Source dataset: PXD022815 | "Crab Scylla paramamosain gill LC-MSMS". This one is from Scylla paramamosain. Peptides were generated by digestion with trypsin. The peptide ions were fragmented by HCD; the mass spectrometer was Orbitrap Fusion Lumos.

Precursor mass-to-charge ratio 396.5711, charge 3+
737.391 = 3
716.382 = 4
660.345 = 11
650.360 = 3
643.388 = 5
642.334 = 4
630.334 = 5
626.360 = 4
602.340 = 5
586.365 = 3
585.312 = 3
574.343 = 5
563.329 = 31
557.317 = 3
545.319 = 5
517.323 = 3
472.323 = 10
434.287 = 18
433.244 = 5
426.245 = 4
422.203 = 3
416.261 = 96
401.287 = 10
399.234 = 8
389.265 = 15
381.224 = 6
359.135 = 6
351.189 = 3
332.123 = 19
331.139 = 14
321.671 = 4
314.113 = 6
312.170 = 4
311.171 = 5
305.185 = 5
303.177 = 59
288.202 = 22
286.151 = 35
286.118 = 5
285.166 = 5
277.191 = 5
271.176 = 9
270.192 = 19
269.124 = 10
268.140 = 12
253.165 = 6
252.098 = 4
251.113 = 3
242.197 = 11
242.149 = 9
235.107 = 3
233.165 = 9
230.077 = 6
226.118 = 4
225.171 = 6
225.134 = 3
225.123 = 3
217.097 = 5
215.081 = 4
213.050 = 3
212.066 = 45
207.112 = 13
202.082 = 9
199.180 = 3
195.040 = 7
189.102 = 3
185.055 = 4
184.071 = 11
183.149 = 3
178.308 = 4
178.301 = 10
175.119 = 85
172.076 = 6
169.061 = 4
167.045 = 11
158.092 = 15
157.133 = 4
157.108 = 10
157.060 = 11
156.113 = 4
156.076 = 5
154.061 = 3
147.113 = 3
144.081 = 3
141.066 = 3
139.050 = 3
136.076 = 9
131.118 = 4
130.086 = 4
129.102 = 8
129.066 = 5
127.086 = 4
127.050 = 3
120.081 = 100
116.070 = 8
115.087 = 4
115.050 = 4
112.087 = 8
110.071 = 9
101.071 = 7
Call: RLFQGNALLR [0.99]
Modified residues: none
Precursor mass error: -1.7 ppm
Share of listed intensity explained: 35%
Bonds covered: 7 of 9
Observed mass: 1186.691 Da
Order not fixed by the main ion series: R1-L2, F3-Q4
Fragment assignments: y1 at 175.119; y2 at 288.202; y3 at 401.287; y4 at 472.323; y5 at 586.365; y6 at 643.388; b2 at 270.192; b4 at 545.319; b5 at 602.340; b6 at 716.382; y1-H2O at 157.108; y1-NH3 at 158.092; y2-NH3 at 271.176; y6-NH3 at 626.360; b2-NH3 at 253.165; b2-NH3^2 at 127.086; b5-NH3 at 585.312; a2 at 242.197; a3 at 389.265; a4 at 517.323; a5 at 574.343; immonium Q at 101.071; immonium R-NH3 at 112.087; immonium F at 120.081